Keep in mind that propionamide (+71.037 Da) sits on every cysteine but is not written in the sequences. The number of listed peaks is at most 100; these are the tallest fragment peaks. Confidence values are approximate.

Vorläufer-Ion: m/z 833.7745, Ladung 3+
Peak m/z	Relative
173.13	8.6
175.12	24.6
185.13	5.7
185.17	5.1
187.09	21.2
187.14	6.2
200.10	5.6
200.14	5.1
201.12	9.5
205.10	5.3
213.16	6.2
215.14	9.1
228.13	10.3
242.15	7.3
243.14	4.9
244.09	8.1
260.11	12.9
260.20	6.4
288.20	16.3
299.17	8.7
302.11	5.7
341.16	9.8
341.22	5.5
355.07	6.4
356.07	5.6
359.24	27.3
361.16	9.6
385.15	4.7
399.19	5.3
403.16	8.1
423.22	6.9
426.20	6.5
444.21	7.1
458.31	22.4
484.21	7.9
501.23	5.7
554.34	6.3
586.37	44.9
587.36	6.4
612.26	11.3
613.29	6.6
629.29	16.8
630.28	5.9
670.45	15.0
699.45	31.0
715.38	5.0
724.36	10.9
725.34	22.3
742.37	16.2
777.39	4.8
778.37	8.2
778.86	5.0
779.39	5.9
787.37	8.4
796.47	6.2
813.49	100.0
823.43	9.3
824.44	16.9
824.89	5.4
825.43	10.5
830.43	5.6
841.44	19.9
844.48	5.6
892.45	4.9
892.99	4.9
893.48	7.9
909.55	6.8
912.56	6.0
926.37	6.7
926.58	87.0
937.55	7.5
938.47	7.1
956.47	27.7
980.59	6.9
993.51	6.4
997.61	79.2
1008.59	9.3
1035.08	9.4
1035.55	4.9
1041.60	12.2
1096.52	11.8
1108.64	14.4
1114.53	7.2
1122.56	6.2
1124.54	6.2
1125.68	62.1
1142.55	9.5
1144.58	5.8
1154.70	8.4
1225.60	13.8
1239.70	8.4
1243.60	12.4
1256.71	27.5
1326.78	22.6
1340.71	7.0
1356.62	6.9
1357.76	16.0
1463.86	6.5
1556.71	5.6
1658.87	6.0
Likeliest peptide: QDSLGQLVDWTMQALNLQVALR
Confidence in the match: 0.99
Modifications: none
Formula: C109H179N31O34S
Matched intensity: 71%
Cleavages seen: 19 of 21
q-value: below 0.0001
Neutral mass: 2498.302 Da
Order not shown by the fragments: Q1-D2, S3-L4
Matched peaks: y1 +R = 175.12 | y2 +L = 288.20 | y3 +A = 359.24 | y4 +V = 458.31 | y5 +Q = 586.37 | y6 +L = 699.45 | y7 +N = 813.49 | y8 +L = 926.58 | y9 +A = 997.61 | y10 +Q = 1125.68 | y11 +M = 1256.71 | y12 +T = 1357.76 | y14 +DW = 1658.87 | b2 +QD = 244.09 | b4 +SL = 444.21 | b5 +G = 501.23 | b6 +Q = 629.29 | b7 +L = 742.37 | b8 +V = 841.44 | b9 +D = 956.47 | b10 +W = 1142.55 | b11 +T = 1243.60 | y7-NH3 = 796.47 | y8-NH3 = 909.55 | y9-NH3 = 980.59 | y10-NH3 = 1108.64 | y11-NH3 = 1239.70 | b4-H2O = 426.20 | b6-NH3 = 612.26 | b7-H2O = 724.36 | b7-NH3 = 725.34 | b8-H2O = 823.43 | b9-H2O = 938.47 | b10-H2O = 1124.54 | b11-H2O = 1225.60 | b12-H2O = 1356.62 | b14-NH3 = 1556.71 | internal SL-CO = 173.13 | internal AL = 185.13 | internal LV-CO = 185.17 | internal QA = 200.10 | internal LN-CO = 200.14 | internal SL = 201.12 | internal LV = 213.16 | internal LN = 228.13 | internal QL = 242.15 | internal MQ = 260.11 | internal LGQ = 299.17 | internal DW = 302.11 | internal QLV = 341.22 | internal TMQ = 361.16 | internal DWT-H2O = 385.15 | internal DWT = 403.16

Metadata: Material from Homo sapiens was analysed. Cleaved with trypsin. How were the spectra acquired? On Q Exactive HF, using HCD.